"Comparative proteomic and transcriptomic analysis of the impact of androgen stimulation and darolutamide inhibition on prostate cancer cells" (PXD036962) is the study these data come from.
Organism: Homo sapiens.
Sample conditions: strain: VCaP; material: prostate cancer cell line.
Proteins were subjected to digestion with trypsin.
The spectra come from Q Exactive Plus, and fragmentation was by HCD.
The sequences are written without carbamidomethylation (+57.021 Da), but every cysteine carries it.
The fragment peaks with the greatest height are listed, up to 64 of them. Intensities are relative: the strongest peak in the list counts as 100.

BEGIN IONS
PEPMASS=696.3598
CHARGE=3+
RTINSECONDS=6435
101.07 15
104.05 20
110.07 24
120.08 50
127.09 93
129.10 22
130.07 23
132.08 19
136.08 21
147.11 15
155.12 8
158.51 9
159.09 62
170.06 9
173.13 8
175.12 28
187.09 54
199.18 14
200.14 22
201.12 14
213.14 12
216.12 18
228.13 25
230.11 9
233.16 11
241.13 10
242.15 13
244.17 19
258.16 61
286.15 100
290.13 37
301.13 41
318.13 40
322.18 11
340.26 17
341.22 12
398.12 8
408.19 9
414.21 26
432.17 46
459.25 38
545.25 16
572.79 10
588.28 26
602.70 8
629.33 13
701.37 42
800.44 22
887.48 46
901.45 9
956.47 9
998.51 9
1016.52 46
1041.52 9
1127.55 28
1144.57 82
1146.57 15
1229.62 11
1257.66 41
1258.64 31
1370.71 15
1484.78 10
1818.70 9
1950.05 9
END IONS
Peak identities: y1 175.12, y2 322.18, y3 459.25, y4 588.28, y5 701.37, y6 800.44, y7 887.48, y8 1016.52, y9 1144.57, y9++ 572.79, y10 1257.66, y10++ 629.33, y12 1484.78, y14++ 901.45, b2 286.15, y8-H2O 998.51, y9-NH3 1127.55, a2 258.16, int NL-CO 200.14, int NL 228.13, int IQ 242.15, int WM-CO 290.13, int WN 301.13, int WM 318.13, int NLI 341.22, int WNL 414.21, int MWN 432.17, int MWNL 545.25, imm. Q 101.07, imm. M 104.05, imm. H 110.07, imm. F 120.08, imm. W 159.09
Best hit: VWMWNLIQESVLEHFR
Chance of being right: 99%
Elemental formula: C98H143N25O24S; Intensity explained: 67%; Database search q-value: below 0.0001; From protein: Methylmalonic aciduria type A protein, mitochondrial (MMAA, Q8IVH4); Position in protein: 365-380; Measured neutral mass: 2086.058 Da; Stretches of unproven order: V1-W2, M3-W4, N5-L6